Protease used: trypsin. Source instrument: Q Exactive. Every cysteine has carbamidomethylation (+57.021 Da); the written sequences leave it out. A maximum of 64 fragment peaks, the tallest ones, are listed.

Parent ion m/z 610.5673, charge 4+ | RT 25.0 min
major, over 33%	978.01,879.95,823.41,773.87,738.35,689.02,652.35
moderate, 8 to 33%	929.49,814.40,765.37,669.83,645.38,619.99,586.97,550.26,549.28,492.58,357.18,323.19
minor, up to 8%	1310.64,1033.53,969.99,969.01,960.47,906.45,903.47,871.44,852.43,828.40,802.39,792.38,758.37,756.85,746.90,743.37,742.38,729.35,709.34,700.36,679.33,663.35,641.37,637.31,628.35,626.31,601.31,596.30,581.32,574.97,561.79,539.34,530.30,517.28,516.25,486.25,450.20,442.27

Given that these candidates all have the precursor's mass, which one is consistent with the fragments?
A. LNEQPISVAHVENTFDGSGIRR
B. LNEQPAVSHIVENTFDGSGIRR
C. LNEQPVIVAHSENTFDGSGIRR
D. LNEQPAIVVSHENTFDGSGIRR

Result: C, LNEQPVIVAHSENTFDGSGIRR.

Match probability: 0.99
What each peak is: 323.19 y6++, 357.18 b3, 492.58 y13+++, 516.25 y14+++, 549.28 y15+++, 561.79 y10++, 586.97 y16+++, 619.99 y17+++, 626.31 y11++, 628.35 y6-NH3, 645.38 y6, 652.35 y18+++, 663.35 b6-H2O, 669.83 y12++, 729.35 y13-H2O++, 738.35 y13++, 758.37 b14-NH3++, 765.37 y14-NH3++, 773.87 y14++, 814.40 y15-H2O++, 823.41 y15++, 871.44 y16-NH3++, 879.95 y16++, 929.49 y17++, 969.01 y18-H2O++, 978.01 y18++, 1033.53 y19-NH3++